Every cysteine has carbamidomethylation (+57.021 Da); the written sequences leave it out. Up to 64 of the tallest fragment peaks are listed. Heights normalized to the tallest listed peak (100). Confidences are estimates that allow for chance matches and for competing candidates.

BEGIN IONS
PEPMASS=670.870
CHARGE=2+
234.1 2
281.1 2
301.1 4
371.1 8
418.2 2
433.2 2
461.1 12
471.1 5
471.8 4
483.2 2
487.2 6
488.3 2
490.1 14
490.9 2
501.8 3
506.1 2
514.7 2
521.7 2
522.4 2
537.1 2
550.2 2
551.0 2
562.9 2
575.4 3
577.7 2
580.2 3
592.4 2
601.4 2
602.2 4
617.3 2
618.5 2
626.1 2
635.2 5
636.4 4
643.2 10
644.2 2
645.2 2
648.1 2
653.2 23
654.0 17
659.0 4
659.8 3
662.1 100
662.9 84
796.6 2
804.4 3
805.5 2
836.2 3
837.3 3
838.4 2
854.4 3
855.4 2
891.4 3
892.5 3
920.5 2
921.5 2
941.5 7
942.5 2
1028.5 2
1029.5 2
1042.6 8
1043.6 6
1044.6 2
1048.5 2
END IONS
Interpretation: QLAHSGFLPGVSK
Assignment confidence: confident, 99%
Calculated monoisotopic mass: 1339.7248 Da
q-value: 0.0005
Organism: Chlamydomonas reinhardtii
Assigned peaks: y5 487.2; y5 13C 488.3; p-H2O++ 662.1; y8 804.4; y8 13C 805.5; b8 854.4; y9 891.4

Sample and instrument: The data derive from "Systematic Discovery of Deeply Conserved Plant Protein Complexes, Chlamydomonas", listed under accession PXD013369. The analysed material came from Chlamydomonas reinhardtii. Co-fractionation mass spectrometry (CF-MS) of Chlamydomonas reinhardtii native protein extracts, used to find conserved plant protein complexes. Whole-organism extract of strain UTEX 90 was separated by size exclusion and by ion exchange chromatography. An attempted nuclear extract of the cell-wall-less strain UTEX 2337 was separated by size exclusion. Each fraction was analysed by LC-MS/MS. Sample conditions: run type: fraction series; strain: UTEX 2337 (cell wall-less); material: whole cells; extract: nuclear extract (CelLytic PN kit); method: size exclusion fractionation (BioSep-SEC-s4000), Orbitrap Fusion; fraction: 14. Peptides were produced with trypsin as the protease. Fragment masses are of low resolution, good to about 0.5 m/z.